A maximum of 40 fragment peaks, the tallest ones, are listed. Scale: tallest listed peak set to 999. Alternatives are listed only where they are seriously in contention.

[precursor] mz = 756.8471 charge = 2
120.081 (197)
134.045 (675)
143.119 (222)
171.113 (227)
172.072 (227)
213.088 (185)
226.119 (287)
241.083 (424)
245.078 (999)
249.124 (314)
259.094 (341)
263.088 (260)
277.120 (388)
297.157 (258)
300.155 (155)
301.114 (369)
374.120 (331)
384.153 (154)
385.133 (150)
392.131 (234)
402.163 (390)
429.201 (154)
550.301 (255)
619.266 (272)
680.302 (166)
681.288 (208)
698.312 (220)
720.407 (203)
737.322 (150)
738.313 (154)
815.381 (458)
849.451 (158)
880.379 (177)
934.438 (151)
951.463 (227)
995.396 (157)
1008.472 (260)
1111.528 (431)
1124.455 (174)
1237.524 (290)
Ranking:
#1 NGETPQAGPVGIEED (99%)
Mods: none
Formula: C62H97N17O27
Monoisotopic mass: 1511.6740 Da
Protein: Vacuolar protein sorting-associated protein VTA1 homolog (VTA1, Q9NP79)
Peak labels:
245.078,y2-H2O
134.045,y1
815.381,y8
1111.528,y11
241.083,int EE-H2O
402.163,b4
301.114,b3
259.094,int EE
374.120,y3-H2O
226.119,int PQ
263.088,y2
1008.472,b11
297.157,int PQA
550.301,int PQAGPV
392.131,y3
172.072,b2
171.113,int GI
951.463,b10
143.119,int GI-CO
698.312,b7
681.288,b7-NH3
680.302,b7-H2O
300.155,int GIE
429.201,int GIEE
384.153,b4-H2O
738.313,b8-NH3
934.438,b10-NH3
737.322,b8-H2O
385.133,b4-NH3

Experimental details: Derived from Homo sapiens. The experiment used HCD for fragmentation.